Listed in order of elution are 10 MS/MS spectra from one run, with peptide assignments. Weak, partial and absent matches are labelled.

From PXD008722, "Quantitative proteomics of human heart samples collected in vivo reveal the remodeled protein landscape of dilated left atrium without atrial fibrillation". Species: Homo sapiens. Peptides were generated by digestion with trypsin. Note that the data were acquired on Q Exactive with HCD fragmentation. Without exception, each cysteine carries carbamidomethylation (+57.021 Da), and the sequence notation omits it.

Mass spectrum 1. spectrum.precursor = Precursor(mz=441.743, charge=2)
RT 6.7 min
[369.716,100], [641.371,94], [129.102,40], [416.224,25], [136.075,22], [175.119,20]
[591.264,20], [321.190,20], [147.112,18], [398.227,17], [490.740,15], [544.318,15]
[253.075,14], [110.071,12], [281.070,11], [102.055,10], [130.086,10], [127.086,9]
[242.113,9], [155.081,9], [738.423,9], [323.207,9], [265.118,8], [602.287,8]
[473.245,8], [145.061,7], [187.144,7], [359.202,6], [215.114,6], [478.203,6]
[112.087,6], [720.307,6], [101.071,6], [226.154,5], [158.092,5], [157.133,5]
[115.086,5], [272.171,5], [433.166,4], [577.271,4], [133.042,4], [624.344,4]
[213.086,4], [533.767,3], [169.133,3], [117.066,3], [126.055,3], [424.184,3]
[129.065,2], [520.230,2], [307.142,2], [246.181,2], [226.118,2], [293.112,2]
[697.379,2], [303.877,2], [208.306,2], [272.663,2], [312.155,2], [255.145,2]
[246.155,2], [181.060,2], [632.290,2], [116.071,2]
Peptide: not identified
Observed mass: 881.471 Da

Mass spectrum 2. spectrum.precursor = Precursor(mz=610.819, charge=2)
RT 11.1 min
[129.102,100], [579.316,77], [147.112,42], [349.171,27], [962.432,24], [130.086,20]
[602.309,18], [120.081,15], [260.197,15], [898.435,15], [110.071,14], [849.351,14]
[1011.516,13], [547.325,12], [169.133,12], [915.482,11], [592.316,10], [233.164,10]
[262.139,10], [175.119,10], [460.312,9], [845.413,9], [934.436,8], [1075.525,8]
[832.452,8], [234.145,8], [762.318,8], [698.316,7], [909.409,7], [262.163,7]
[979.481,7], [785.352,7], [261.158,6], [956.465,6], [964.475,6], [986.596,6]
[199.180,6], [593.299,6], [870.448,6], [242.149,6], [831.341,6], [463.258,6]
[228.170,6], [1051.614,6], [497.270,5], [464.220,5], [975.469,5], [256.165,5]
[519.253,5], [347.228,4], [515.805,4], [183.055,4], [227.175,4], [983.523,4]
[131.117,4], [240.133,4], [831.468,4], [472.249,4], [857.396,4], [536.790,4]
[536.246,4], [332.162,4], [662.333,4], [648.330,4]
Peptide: unassigned
Observed mass: 1219.623 Da

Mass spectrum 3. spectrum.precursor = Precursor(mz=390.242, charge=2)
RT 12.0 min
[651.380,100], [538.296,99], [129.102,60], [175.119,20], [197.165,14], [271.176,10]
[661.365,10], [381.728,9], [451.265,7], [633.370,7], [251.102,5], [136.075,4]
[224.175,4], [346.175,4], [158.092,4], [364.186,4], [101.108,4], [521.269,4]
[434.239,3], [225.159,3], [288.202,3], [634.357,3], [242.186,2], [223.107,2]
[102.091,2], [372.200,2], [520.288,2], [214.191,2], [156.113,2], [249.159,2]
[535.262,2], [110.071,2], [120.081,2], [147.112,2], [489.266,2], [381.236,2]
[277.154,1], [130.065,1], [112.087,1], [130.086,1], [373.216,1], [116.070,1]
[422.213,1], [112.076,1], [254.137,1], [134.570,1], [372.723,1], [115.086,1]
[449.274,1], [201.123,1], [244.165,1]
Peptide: unidentified
Observed mass: 778.469 Da

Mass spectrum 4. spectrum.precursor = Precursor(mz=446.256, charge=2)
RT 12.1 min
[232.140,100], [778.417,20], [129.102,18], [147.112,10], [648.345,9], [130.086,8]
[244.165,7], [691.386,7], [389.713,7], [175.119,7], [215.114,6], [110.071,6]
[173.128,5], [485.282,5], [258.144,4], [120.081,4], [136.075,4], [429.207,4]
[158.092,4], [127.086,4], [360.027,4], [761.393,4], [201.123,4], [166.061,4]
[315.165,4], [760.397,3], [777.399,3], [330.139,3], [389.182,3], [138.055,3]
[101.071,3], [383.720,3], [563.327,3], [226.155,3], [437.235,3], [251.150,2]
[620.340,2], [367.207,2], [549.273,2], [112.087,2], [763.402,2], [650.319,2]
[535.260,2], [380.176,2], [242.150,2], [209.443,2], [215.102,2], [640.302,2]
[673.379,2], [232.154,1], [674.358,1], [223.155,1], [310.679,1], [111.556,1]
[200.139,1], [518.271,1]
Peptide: no reliable match
Observed mass: 890.497 Da

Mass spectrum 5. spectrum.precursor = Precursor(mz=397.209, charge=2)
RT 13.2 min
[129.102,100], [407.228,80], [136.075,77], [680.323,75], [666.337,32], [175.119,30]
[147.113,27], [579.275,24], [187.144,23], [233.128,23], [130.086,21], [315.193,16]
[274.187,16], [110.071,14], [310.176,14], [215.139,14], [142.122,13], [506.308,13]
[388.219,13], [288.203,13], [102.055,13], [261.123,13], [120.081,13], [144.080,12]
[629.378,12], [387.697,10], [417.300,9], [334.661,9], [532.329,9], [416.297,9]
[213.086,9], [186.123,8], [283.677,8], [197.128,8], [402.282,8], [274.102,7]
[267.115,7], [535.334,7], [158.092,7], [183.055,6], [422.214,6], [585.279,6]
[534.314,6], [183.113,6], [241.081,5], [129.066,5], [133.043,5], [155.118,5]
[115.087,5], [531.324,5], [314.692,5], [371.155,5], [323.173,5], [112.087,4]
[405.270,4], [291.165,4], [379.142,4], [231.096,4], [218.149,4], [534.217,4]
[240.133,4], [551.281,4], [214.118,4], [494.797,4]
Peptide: ITGDPYK - 0.85
Modified residues: none; Formula: C36H56N8O12; Calculated monoisotopic mass: 792.4018 Da; Intensity explained: 51%; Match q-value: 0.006; Organism: Homo sapiens; Observed mass: 792.403 Da; Residues whose order the peaks leave open: G3-D4
Annotated peaks: 129.102 is y_1-H2O+ | 130.086 is y_1-NH3+ | 136.075 is Imm-Y | 147.113 is y_1+ | 187.144 is a_2+ | 197.128 is b_2-H2O+ | 215.139 is b_2+ | 274.102 is TGD internal | 310.176 is y_2+ | 371.155 is TGDP internal | 407.228 is y_3+ | 579.275 is y_5+ | 680.323 is y_6+

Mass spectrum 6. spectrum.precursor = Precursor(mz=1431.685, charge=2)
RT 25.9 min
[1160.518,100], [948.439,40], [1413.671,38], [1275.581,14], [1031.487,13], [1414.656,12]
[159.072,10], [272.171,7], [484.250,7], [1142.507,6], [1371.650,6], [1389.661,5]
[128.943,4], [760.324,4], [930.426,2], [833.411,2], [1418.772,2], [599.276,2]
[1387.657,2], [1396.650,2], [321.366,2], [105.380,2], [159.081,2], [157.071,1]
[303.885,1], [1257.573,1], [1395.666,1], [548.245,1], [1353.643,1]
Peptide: none found
Observed mass: 2861.355 Da

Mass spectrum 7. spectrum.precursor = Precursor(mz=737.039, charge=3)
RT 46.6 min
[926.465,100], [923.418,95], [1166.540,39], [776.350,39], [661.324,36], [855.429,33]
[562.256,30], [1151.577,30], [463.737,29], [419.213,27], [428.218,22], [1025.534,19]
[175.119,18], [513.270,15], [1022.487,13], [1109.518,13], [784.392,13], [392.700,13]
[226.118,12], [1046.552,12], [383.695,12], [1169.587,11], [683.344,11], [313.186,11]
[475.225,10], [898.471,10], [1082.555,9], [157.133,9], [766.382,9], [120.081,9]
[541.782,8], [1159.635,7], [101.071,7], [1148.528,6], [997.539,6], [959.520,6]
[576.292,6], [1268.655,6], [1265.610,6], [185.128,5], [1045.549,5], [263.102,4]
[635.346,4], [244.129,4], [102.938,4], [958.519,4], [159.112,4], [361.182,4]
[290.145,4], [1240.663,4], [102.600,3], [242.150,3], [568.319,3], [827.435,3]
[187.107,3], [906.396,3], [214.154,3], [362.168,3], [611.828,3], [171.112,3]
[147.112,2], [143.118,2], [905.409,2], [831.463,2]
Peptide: unassigned
Observed mass: 2208.095 Da

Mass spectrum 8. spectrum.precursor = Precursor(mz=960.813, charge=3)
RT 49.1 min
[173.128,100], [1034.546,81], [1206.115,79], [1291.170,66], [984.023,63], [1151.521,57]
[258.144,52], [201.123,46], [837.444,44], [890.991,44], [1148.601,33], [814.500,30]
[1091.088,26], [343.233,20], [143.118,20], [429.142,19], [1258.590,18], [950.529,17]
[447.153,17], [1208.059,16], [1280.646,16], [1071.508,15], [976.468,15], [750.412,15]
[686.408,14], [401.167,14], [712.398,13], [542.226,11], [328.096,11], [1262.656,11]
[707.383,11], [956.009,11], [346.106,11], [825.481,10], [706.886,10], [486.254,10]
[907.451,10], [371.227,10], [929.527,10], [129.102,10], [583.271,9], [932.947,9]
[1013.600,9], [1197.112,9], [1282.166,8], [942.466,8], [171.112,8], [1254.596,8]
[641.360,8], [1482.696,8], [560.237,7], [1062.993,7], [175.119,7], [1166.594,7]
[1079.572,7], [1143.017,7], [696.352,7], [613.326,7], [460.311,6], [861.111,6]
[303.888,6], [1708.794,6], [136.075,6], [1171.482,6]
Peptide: not identified
Observed mass: 2879.417 Da

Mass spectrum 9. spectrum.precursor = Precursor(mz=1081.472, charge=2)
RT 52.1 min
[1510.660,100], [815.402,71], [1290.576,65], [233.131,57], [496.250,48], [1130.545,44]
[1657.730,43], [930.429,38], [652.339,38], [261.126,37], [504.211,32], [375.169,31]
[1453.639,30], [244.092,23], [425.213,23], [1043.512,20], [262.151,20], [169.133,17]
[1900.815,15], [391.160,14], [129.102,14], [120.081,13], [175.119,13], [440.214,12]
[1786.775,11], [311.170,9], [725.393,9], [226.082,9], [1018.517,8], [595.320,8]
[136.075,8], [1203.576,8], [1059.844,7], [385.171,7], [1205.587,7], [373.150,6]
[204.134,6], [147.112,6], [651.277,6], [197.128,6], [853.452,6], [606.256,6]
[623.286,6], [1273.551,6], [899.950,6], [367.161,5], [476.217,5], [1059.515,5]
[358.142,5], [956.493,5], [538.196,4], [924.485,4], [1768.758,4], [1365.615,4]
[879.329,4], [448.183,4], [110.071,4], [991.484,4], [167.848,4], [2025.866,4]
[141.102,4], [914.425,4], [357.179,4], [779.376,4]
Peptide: not identified
Observed mass: 2160.929 Da

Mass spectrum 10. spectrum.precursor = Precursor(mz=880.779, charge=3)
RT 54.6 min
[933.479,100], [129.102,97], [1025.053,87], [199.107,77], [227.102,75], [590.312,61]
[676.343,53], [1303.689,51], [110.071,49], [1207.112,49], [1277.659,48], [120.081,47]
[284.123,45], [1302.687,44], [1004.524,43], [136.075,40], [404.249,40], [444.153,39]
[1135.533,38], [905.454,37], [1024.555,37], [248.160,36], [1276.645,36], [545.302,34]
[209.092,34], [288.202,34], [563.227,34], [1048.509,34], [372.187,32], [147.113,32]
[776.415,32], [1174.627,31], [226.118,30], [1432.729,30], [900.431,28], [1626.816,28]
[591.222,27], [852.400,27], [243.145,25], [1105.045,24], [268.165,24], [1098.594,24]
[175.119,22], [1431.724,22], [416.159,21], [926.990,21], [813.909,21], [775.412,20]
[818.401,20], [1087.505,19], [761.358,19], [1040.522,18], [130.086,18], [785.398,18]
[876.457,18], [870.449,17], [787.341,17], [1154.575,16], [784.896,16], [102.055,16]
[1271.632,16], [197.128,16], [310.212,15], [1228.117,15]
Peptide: unidentified
Observed mass: 2639.315 Da